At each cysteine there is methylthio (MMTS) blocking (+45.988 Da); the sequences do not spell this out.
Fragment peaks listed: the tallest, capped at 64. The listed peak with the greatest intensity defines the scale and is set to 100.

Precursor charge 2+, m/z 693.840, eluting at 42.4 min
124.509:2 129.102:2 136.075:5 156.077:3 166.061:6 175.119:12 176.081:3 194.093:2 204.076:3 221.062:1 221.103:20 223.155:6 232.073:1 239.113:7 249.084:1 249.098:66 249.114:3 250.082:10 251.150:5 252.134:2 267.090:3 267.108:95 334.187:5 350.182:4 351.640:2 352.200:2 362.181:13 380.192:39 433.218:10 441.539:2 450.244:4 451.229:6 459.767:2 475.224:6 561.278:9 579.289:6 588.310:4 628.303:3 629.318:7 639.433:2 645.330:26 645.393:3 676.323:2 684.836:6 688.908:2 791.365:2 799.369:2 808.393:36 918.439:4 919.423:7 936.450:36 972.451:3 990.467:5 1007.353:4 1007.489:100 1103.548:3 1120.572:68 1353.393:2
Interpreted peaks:
m/z 1007.489: y9
m/z 267.108: b2
m/z 1120.572: y10
m/z 249.098: b2-H2O
m/z 380.192: b3
m/z 936.450: y8
m/z 808.393: y7
m/z 645.330: y6
m/z 362.181: b3-H2O
m/z 175.119: y1
m/z 433.218: b4-H2O
m/z 561.278: b5-H2O
m/z 919.423: y8-NH3
m/z 239.113: a2
m/z 629.318: y11^2
m/z 223.155: internal HI-CO
m/z 475.224: y4
m/z 451.229: b4
m/z 684.836: precursor-H2O^2
m/z 579.289: b5
m/z 136.075: imm(Y)
m/z 990.467: y9-NH3
m/z 251.150: internal HI
m/z 588.310: y5
m/z 450.244: internal HIAQ
m/z 918.439: y8-H2O
m/z 1103.548: y10-NH3
m/z 628.303: y6-NH3
m/z 791.365: y7-NH3
m/z 799.369: b7
m/z 352.200: a3
Top candidate: EHIAQYGLGNER, probability 99%
Formula: C59H91N19O20 | Explained intensity: 86% | Backbone bonds with an ion: 9 of 11 | Measured neutral mass: 1385.665 Da | Order taken from the database: G9-E11

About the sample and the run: Source species: Marchantia polymorpha. Digestion of the proteins employed trypsin. The mass spectrometer used was Orbitrap Exploris 480, with HCD as the fragmentation method.